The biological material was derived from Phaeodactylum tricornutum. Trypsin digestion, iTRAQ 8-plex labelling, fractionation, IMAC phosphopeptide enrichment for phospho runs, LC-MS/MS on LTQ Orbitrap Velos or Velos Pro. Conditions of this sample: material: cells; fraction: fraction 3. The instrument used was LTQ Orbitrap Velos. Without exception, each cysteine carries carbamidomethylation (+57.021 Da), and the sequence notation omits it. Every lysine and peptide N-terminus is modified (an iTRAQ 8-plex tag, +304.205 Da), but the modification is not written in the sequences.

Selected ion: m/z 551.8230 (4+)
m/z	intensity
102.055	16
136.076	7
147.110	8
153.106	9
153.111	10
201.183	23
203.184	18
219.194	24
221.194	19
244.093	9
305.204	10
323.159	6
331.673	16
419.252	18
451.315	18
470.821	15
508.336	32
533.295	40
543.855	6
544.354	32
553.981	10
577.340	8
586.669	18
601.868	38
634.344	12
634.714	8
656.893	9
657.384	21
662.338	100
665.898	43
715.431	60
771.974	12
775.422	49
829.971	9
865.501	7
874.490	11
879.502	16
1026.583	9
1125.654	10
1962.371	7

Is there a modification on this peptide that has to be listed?
The answer is no.

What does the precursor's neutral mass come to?
From (m/z − 1.00728) × 4 we get 2203.263 Da.

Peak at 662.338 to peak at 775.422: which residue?
Taking the difference yields 113.084, in agreement with leucine or isoleucine (L/I), residue mass 113.084.

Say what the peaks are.
451.315 is y1 +K, 508.336 is y2 +G, 470.821 is y3++ +K, 544.354 is y4++ +F, 601.868 is y5++ +D, 665.898 is y6++ +Q, 715.431 is y7++ +V, 771.974 is y8++ +I, 419.252 is b1 +N, 533.295 is b2 +N, 662.338 is b3 +E, 775.422 is b4 +I, 874.490 is b5 +V, 656.893 is y6-H2O++, 657.384 is y6-NH3++, 634.344 is a3, 244.093 is int. NE, 102.055 is imm. E

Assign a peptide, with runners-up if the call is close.
NNEIVQDFKGK
Match confidence: firm

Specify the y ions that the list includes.
y1, y2, y3, y4, y5, y6, y7 and y8.

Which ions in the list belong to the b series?
b1, b2, b3, b4 and b5.